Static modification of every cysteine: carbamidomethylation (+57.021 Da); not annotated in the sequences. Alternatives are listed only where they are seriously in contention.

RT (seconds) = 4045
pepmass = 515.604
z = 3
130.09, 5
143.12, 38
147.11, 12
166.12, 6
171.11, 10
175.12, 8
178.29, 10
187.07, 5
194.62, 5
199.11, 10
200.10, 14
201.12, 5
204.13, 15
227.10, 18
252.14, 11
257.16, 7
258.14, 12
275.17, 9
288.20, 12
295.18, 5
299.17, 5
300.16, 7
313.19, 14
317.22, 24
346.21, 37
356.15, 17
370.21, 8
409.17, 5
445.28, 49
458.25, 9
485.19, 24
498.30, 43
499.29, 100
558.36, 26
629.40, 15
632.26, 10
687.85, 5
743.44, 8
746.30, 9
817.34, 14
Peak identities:
y1 +K 147.11
y2 +Q 275.17
y3 +A 346.21
y4 +V 445.28
y5 +L 558.36
y6 +A 629.40
y7 +N 743.44
y12++ 687.85
b2 +GL 171.11
y1-NH3 130.09
y2-H2O 257.16
y2-NH3 258.14
a2 143.12
int. NAL 299.17
int. PEE 356.15
int. PEEE 485.19
int. PEEEF 632.26
int. PEEEFN 746.30
Possible sequences:
1. GLPEEEFNALVAQK, 0.99
Formula: C69H109N17O23 | Calculated monoisotopic mass: 1543.7882 Da | Share of listed intensity explained: 46% | Cleavages seen: 8 of 13 | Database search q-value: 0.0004 | From protein: Protein YhjJ (yhjJ, P37648) | Protein positions: 365-378

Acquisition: The analysed material came from Escherichia coli. Sample conditions: run type: fraction series; strain: K12; material: affinity pull-down eluate from cell lysate; genotype: SPA-tagged nusG; treatment: anti-FLAG pull-down, bait NusG; extract: sulfo-SDA crosslinked tryptic peptides, peptide size exclusion fraction; fraction: SEC fraction 10. Peptides were generated by digestion with trypsin. Analysis was carried out on Orbitrap Fusion Lumos.